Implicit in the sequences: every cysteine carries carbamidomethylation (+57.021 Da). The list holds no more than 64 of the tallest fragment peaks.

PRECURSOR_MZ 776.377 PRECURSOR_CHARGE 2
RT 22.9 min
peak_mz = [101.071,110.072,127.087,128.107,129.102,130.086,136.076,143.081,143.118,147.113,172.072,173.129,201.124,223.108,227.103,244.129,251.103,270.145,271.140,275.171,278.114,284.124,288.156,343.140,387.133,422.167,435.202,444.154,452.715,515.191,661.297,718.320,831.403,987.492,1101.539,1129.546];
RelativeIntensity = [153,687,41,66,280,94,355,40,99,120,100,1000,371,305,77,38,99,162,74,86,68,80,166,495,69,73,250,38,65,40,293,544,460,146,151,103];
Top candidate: TVSYNGVLGPECGAK - 99%
Chemical formula: C66H106N18O23S | Calculated monoisotopic mass: 1550.7399 Da | Species: Equus caballus | Measured neutral mass: 1550.739 Da
Ions assigned: {"a2": 173.13, "y7": 718.32, "y8": 831.40, "b2": 201.12, "imm(Y)": 136.08, "int SY-CO": 223.11, "y6": 661.30, "y1-H2O": 129.10, "y4": 435.20, "b3": 288.16, "b3-H2O": 270.15, "y11": 1101.54, "y10": 987.49, "y1": 147.11, "int NG": 172.07, "int SY": 251.10, "y1-NH3": 130.09, "y3": 275.17, "int GPE": 284.12, "int PE": 227.10, "int NGV": 271.14, "int SYNG": 422.17, "int PEC": 387.13, "int YN": 278.11, "int PECGA": 515.19, "int GPEC": 444.15}

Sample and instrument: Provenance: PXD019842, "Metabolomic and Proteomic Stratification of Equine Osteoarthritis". Taxonomy: Equus caballus. Conditions of this sample: material: synovial fluid; extract: ProteoMiner depleted. The sample was digested using trypsin. Recorded on Q Exactive.